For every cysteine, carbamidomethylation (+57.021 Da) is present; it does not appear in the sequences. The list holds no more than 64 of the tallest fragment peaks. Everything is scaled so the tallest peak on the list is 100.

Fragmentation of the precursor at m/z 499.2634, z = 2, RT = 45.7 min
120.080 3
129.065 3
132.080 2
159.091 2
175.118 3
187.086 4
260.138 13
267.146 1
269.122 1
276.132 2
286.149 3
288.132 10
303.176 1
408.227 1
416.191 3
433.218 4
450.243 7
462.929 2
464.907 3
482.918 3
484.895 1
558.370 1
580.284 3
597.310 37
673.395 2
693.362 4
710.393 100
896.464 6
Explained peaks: y1 (175.118); y2 (303.176); y3 (450.243); y4 (597.310); y5 (710.393); y6 (896.464); b2 (288.132); y2-NH3 (286.149); y3-NH3 (433.218); y4-NH3 (580.284); y5-NH3 (693.362); a2 (260.138); int(FQ) (276.132); int(LFF) (408.227); immonium F (120.080); immonium W (159.091)
Sequence: TWLFFQR
Confidence in the match: almost certain
Mods: none | Elemental formula: C50H68N12O10 | Mass error: -5.9 ppm | Intensity explained: 88% | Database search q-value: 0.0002 | Protein match: glycine--tRNA ligase (PPAR00522_LOCUS5943, A0A7S0YAM2) | Location: 371-377 | Measured neutral mass: 996.512 Da

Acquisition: Sample organism: Polytomella sp. SAG 198.80. Recorded for this sample: strain: SAG 198.80; material: cells; medium: HAP medium with acetate (1 gC/L); time: exponential growth phase. Digestion was done with trypsin. Recorded on Q Exactive HF.